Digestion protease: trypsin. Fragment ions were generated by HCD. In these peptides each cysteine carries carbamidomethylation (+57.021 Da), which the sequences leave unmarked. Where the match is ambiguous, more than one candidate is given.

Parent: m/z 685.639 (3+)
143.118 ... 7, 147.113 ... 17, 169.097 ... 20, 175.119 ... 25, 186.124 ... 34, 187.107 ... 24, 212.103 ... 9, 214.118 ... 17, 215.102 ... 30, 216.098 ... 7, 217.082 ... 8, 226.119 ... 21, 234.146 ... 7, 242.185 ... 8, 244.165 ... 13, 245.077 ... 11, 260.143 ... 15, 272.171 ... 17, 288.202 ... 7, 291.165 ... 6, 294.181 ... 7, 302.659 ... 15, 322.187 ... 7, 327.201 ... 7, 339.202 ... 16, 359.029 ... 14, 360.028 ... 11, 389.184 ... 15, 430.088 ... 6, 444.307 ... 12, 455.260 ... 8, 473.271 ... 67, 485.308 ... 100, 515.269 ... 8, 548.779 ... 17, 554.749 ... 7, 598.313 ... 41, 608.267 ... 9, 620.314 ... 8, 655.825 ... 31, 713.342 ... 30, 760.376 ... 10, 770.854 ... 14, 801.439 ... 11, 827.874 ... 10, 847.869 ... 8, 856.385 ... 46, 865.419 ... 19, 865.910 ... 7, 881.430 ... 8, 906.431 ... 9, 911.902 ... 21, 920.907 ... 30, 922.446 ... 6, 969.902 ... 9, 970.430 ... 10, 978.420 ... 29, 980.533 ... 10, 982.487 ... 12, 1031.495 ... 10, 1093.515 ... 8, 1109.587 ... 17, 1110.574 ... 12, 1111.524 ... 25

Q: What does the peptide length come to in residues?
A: A total of 18 residues.

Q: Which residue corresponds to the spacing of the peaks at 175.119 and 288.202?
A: Here the gap is 113.083, a match for leucine or isoleucine (L/I) with its residue mass of 113.084.

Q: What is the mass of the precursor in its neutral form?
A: Applying (m/z − 1.00728) × 3 yields 2053.895 Da.

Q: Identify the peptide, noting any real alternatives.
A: {"VDEGNDDDVHEEAADRLR": "very strong, 99%"}

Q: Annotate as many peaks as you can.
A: y1 (175.119); a2 (187.107); b2 (215.102); y2 (288.202); y3 (444.307); y9++ (548.779); y10++ (598.313); y11++ (655.825); y12++ (713.342); y13++ (770.854); y14++ (827.874); y15-NH3++ (847.869); y15++ (856.385); y16-H2O++ (911.902); y16++ (920.907); y17-NH3++ (969.902); y17++ (978.420)
Probable second peptide in the scan: MKETAENYLGSK (2+, m/z 685.83): y1 (147.113); y2 (234.146); b2 (260.143); y3 (291.165); b3 (389.184); y9 (982.487); y10 (1111.524)